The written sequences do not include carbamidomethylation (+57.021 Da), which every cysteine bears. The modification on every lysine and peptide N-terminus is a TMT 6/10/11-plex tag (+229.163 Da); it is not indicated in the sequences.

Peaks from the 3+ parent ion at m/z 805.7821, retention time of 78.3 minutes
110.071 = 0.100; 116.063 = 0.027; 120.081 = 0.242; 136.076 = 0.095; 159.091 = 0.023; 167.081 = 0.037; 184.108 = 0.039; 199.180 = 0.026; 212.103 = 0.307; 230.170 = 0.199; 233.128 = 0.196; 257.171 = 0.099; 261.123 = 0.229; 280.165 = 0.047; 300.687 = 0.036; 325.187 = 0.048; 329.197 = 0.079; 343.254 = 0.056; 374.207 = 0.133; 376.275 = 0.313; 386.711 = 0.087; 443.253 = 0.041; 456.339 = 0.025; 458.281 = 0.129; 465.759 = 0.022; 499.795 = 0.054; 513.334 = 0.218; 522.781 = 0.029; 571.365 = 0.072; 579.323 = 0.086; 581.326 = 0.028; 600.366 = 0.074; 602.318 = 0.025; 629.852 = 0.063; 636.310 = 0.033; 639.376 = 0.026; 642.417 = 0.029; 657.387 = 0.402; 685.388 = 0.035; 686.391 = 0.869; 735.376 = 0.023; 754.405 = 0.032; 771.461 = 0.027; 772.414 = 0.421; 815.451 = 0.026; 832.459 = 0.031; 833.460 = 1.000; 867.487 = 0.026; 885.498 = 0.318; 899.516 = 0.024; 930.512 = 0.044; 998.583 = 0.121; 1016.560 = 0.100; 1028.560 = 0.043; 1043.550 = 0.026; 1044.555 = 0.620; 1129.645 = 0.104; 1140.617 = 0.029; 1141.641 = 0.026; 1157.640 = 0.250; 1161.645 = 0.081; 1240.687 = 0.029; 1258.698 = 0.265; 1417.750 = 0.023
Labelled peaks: {"y1": 376.275, "y2": 513.334, "y2²⁺": 257.171, "y3": 600.366, "y3²⁺": 300.687, "y4": 657.387, "y4²⁺": 329.197, "y5": 772.414, "y5²⁺": 386.711, "y6": 885.498, "y6²⁺": 443.253, "y7": 998.583, "y7²⁺": 499.795, "y8": 1161.645, "y8²⁺": 581.326, "y9": 1258.698, "y9²⁺": 629.852, "b1": 343.254, "b2": 458.281, "b3": 571.365, "b4": 686.391, "b5": 833.460, "b6": 930.512, "b7": 1044.555, "b8": 1157.640, "b10": 1417.750, "y4-H2O": 639.376, "y5-H2O": 754.405, "y6-H2O": 867.487, "y9-H2O": 1240.687, "b5-H2O": 815.451, "b8-NH3": 1140.617, "a7": 1016.560, "a8": 1129.645, "internal PN-CO": 184.108, "internal PN": 212.103, "internal PY-CO": 233.128, "internal PY": 261.123, "internal PNL": 325.187, "internal LPY": 374.207, "internal PYLID": 602.318, "immonium H": 110.071, "immonium F": 120.081, "immonium Y": 136.076, "tag ion": 230.170}
Assignment: LDLDFPNLPYLIDGSHK, probability 99%
Formula: C107[13C]8H177N23[15N]2O31 | Precursor error: -0.3 ppm | Matched intensity: 93% | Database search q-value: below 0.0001 | Protein's organism: Mus musculus

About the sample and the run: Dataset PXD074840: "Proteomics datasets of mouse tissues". The specimen is from Mus musculus. Cleavage enzyme: trypsin. The instrument in this experiment was Orbitrap Exploris 240; ions were fragmented by HCD.